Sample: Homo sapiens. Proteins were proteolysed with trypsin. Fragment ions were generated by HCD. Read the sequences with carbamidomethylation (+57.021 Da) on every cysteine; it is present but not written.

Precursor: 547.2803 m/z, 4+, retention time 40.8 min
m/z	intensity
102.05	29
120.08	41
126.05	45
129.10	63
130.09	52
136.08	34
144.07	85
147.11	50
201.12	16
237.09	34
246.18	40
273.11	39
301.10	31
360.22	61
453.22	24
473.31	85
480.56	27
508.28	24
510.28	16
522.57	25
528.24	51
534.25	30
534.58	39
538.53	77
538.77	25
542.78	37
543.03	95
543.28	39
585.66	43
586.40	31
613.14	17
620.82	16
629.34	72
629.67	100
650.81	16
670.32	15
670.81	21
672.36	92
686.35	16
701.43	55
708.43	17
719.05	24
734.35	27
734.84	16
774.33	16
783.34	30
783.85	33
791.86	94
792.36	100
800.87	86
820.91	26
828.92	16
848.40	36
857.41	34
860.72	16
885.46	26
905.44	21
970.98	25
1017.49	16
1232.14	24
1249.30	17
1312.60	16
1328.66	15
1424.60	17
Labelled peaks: y15+++ isotope 629.67; b12-NH3++ 792.36; prec-NH3++++ 543.03; b12-H2O++ 791.86; y16+++ 672.36; b12++ 800.87; a1 144.07; y4 473.31; y15+++ 629.34; y1-H2O 129.10; y3 360.22; y6 701.43; y1-NH3 130.09; y1 147.11; y14+++ 585.66; y2 246.18; prec-NH3++++ isotope 543.28; a2 273.11; prec-H2O++++ 542.78; b13-H2O++ 848.40; immonium Y 136.08; b13++ 857.41; y5 586.40; b2 301.10; b12+++ 534.25; immonium E 102.05; b11-H2O++ 734.35; b15++ 970.98; b10+++ 453.22; b10-NH3++ 670.81; b14-NH3++ 905.44; b11-NH3++ 734.84; b10-H2O++ 670.32
Best hit: (+42.01)-EEMARHLREYQDLLNVK
Confidence: 99%
Chemical formula: C94H152N28O30S
Calculated mass: 2185.0950 Da
Mass error: -1.3 ppm
From protein: Vimentin (VIM, P08670)
Residues: 374-390